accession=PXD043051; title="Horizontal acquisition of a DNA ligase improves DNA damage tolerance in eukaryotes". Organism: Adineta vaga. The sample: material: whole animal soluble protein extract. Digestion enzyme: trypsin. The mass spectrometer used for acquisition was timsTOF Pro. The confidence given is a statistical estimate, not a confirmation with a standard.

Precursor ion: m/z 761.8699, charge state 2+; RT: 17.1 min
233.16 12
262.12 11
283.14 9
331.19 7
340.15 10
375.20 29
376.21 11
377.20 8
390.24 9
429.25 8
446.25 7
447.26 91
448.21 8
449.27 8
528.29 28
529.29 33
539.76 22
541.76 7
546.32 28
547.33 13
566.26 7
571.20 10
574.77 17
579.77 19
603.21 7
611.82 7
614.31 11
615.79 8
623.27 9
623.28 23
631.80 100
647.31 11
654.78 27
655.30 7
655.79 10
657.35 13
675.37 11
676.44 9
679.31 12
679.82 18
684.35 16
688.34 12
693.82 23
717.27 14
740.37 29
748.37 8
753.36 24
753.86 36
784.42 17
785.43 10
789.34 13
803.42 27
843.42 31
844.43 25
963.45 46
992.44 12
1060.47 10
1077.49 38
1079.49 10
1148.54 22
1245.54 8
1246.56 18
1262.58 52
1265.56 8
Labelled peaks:
  233.16 a2
  375.20 b3
  390.24 y3
  429.25 y4-H2O
  446.25 b4
  447.26 y4
  529.29 y5-NH3
  546.32 y5
  566.26 y10-NH3++
  574.77 y10++
  623.28 y11-NH3++
  631.80 y11++
  657.35 y6-H2O
  675.37 y6
  679.82 b12-H2O++
  688.34 y12++
  753.36 p-NH3++
  753.86 p-NH3++ iso1
  785.43 y7-H2O
  803.42 y7
  963.45 y8
  1060.47 y9-NH3
  1077.49 y9
  1148.54 y10
  1245.54 y11-NH3
  1262.58 y11
Possible sequences:
1. FINANC(cam)QEVGKDK - near certain, 99%
Calculated mass: 1521.7246 Da | Intensity explained: 57% | Bond coverage: 10 of 12 | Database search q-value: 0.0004